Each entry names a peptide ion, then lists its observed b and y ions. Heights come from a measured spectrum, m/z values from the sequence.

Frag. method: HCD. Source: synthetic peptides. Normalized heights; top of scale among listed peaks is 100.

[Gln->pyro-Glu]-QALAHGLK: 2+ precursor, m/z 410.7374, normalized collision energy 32
147.113(68)(y1)  183.076(16)(b2)  227.642(19)(y4(2+))  260.197(13)(y2)  263.161(28)(y5(2+))
296.160(42)(b3)  317.218(92)(y3)  319.703(38)(y6(2+))  355.221(9)(y7(2+))  367.198(3)(b4)
454.277(90)(y4)  504.257(37)(b5)  525.314(100)(y5)  561.278(76)(b6)  638.398(20)(y6)
674.362(20)(b7)

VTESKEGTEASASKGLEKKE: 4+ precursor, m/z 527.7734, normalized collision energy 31
148.060(21)(y1)  201.123(20)(b2)  216.131(7)(y5(3+))  276.155(11)(y2)  404.250(4)(y3)
416.250(2)(y7(2+))  459.766(2)(y8(2+))  495.285(5)(y9(2+))  521.934(3)(y15(3+))  538.801(8)(y10(2+))
564.632(7)(y16(3+))  574.320(12)(y11(2+))  593.643(28)(y17(3+))  636.657(50)(y18(3+))  638.841(6)(y12(2+))
670.339(100)(y19(3+))  674.336(6)(b6)  703.398(7)(y6)  717.875(14)(y14(2+))  782.397(10)(y15(2+))
889.960(5)(y17(2+))  918.525(2)(y8)

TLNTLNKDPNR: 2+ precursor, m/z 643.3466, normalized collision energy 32
175.119(8)(y1)  215.139(14)(b2)  329.182(7)(b3)  386.215(100)(y3)  428.735(2)(y7(2+))
430.230(7)(b4)  479.259(5)(y8(2+))  501.242(10)(y4)  536.281(20)(y9(2+))  543.314(2)(b5)
592.823(5)(y10(2+))  629.337(8)(y5)  743.379(24)(y6)  856.464(14)(y7)  900.479(23)(b8)
957.511(10)(y8)  1071.554(17)(y9)

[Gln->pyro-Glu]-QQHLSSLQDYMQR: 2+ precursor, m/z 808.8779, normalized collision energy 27
175.119(15)(y1)  303.178(7)(y2)  377.157(85)(b3)  434.218(9)(y3)  490.241(49)(b4)
577.273(25)(b5)  597.281(29)(y4)  664.305(7)(b6)  689.333(33)(y11(2+))  712.308(14)(y5)
777.389(12)(b7)  840.367(22)(y6)  905.448(8)(b8)  953.451(16)(y7)  1020.474(14)(b9)
1040.483(36)(y8)  1127.515(100)(y9)  1183.538(6)(b10)  1240.599(28)(y10)  1314.578(4)(b11)
1442.637(4)(b12)

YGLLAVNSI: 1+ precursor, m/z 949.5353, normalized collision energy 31
219.134(9)(y2)  221.092(24)(b2)  333.177(16)(y3)  334.176(100)(b3)  432.245(7)(y4)
447.260(30)(b4)  503.282(6)(y5)  518.297(76)(b5)  616.366(4)(y6)  617.366(24)(b6)
731.409(5)(b7)  818.441(7)(b8)

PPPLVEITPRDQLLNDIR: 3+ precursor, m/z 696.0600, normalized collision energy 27
195.113(13)(b2)  288.203(20)(y2)  727.410(13)(y12(2+))  791.931(13)(y13(2+))  841.465(27)(y14(2+))
898.007(7)(y15(2+))  899.989(20)(b16(2+))  946.534(100)(y16(2+))  995.060(20)(y17(2+))

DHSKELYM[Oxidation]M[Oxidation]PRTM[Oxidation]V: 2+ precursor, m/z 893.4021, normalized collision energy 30
253.093(100)(b2)  340.125(33)(b3)  468.220(14)(b4)  597.263(23)(b5)  619.323(24)(y5)
710.347(27)(b6)  710.821(4)(b11(2+))  723.843(5)(y11(2+))  766.359(10)(y6)  767.359(23)(y12(2+))
834.863(7)(b13(2+))  835.889(30)(y13(2+))  873.410(17)(b7)  913.394(13)(y7)  1020.445(6)(b8)
1076.457(19)(y8)  1167.481(4)(b9)  1189.541(11)(y9)

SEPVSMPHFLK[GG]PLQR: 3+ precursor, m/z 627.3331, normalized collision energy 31
175.119(5)(y1)  217.082(26)(b2)  378.230(2)(y5(2+))  508.306(3)(y7(2+))  513.314(31)(y4)
576.835(12)(y8(2+))  625.362(72)(y9(2+))  690.882(7)(y10(2+))  734.398(97)(y11(2+))  755.452(13)(y5)
783.932(39)(y12(2+))  832.459(100)(y13(2+))  868.536(18)(y6)  1015.605(18)(y7)  1152.664(7)(y8)
1249.716(14)(y9)

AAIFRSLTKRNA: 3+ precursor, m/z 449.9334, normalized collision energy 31
143.081(11)(b2)  295.174(1)(y5(2+))  360.199(1)(y3)  473.283(4)(y8(2+))  488.294(4)(y4)
546.817(48)(y9(2+))  559.335(3)(b5)  589.342(6)(y5)  603.359(100)(y10(2+))  629.873(2)(b11(2+))
638.878(49)(y11(2+))  646.367(2)(b6)  789.458(2)(y7)

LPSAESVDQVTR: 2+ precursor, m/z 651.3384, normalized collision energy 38
175.119(30)(y1)  211.144(16)(b2)  276.167(8)(y2)  298.176(8)(b3)  375.235(7)(y3)
503.294(54)(y4)  594.796(9)(y11(2+))  618.321(25)(y5)  717.389(18)(y6)  804.421(65)(y7)
927.442(2)(b9)  933.464(39)(y8)  1004.501(52)(y9)  1091.533(100)(y10)  1188.585(11)(y11)

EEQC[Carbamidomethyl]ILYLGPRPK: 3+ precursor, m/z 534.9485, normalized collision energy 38
147.113(3)(y1)  244.166(7)(y2)  249.163(27)(y4(2+))  259.092(4)(b2)  277.674(7)(y5(2+))
334.216(4)(y6(2+))  387.151(2)(b3)  400.267(2)(y3)  415.748(5)(y7(2+))  472.290(6)(y8(2+))
497.319(26)(y4)  528.832(2)(y9(2+))  547.182(5)(b4)  554.341(100)(y5)  608.847(3)(y10(2+))
660.266(5)(b5)  667.425(68)(y6)  773.350(2)(b6)  830.488(54)(y7)  943.572(29)(y8)
1056.656(5)(y9)  1216.687(1)(y10)